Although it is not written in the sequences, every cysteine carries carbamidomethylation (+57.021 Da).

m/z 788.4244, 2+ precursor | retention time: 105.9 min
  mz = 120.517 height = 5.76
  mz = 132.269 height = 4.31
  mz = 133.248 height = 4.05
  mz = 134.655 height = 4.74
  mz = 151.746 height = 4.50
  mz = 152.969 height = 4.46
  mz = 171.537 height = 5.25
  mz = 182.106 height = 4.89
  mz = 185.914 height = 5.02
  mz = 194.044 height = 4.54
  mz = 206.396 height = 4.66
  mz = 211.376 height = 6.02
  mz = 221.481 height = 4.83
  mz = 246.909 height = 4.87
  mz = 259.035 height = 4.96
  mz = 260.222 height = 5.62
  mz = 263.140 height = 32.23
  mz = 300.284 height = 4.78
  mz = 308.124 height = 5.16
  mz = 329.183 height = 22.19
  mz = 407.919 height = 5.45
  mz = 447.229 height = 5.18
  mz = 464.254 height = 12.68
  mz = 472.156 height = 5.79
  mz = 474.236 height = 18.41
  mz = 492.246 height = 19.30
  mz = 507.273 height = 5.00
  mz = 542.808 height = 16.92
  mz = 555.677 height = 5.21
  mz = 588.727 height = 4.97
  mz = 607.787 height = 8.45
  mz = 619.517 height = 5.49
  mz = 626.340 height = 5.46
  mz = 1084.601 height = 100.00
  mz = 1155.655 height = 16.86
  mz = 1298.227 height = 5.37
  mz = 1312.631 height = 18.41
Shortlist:
* YGSLAPGGAVGK[+100.0160]ITGK [0.25]
* YGSLAPGGAVGKITGK[+100.0160] [0.15]
* other [0.60]
Observed mass: 1574.834 Da
Fragment annotation (first sequence): y11 at 1084.601, y11^2 at 542.808, y12 +A at 1155.655, b3 +YGS at 308.124, b5 +LA at 492.246, b5-18 at 474.236, a5 at 464.254, internal-GSLA at 329.183

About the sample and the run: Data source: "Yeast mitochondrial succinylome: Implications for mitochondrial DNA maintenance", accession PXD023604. Derived from Saccharomyces cerevisiae. Proteolysis was carried out with trypsin. The peptide ions were fragmented by HCD; the mass spectrometer was LTQ Orbitrap Elite.